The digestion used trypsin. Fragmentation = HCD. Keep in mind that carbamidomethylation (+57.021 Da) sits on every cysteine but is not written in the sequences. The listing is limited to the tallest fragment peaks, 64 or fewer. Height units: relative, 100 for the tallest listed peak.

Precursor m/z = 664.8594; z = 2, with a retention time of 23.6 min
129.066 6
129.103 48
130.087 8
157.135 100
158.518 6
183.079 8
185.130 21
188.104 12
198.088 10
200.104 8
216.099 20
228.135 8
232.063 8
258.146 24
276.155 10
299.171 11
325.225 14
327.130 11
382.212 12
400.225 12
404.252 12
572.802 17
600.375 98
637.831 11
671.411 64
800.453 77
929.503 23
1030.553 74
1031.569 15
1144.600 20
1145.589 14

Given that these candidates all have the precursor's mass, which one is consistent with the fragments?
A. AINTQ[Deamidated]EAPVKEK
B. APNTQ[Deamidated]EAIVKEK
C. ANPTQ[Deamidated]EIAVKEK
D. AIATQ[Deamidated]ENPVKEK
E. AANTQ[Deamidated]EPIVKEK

A (AINTQ[Deamidated]EAPVKEK).

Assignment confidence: 0.99
What each peak is:
276.155 → y(2) +EK
404.252 → y(3) +K
600.375 → y(5) +PV
671.411 → y(6) +A
800.453 → y(7) +E
929.503 → y(8) +Q[Deamidated]
1030.553 → y(9) +T
1144.600 → y(10) +N
572.802 → y(10)^2
185.130 → b(2) +AI
299.171 → b(3) +N
400.225 → b(4) +T
129.103 → y(1)-18
130.087 → y(1)-17
258.146 → y(2)-18
382.212 → b(4)-18
157.135 → a(2)
188.104 → int(NT-28)
198.088 → int(NT-18)
216.099 → int(NT)
228.135 → int(IN)
325.225 → int(PVK)